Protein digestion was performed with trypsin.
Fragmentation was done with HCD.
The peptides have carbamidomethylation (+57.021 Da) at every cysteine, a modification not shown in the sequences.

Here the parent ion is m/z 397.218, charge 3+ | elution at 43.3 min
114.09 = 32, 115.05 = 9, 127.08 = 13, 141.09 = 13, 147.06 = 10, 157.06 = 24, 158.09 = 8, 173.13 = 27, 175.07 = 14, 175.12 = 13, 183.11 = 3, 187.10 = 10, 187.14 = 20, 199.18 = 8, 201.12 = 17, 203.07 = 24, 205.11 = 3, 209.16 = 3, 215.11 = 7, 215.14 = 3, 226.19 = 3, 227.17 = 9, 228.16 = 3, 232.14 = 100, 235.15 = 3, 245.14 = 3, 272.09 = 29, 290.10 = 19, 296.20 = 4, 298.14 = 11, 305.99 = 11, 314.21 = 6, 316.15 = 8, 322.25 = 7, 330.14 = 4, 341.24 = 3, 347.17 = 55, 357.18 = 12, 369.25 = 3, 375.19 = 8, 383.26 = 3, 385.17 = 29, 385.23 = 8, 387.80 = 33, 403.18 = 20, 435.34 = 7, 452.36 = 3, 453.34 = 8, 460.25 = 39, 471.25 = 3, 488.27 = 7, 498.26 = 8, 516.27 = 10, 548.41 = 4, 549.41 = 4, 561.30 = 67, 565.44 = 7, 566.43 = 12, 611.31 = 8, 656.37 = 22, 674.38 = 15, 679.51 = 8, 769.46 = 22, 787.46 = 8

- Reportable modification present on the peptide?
  No.

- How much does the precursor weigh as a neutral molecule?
  1188.632 Da, obtained as 3 × (m/z − 1.00728).

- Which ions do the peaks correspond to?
  175.12 y1; 232.14 y2; 347.17 y3; 460.25 y4; 561.30 y5; 674.38 y6; 787.46 y7; 203.07 b2; 290.10 b3; 403.18 b4; 516.27 b5; 158.09 y1-NH3; 215.11 y2-NH3; 330.14 y3-NH3; 656.37 y6-H2O; 769.46 y7-H2O; 385.23 y7-H2O++; 272.09 b3-H2O; 385.17 b4-H2O; 498.26 b5-H2O; 175.07 a2; 375.19 a4; 488.27 a5; 173.13 int SI-CO; 183.11 int SI-H2O; 187.14 int LT-CO; 199.18 int IL-CO; 201.12 int SI; 215.14 int LT; 227.17 int IL; 296.20 int SIL-H2O; 298.14 int DSI-H2O; 314.21 int SIL; 316.15 int DSI

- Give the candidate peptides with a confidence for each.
  SDSILLTLDGR - high

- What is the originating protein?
  Serine/threonine-protein kinase PAK 6 (PAK6, Q9NQU5), residues 529 to 539.

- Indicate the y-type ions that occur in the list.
  y1, y2, y3, y4, y5, y6 and y7.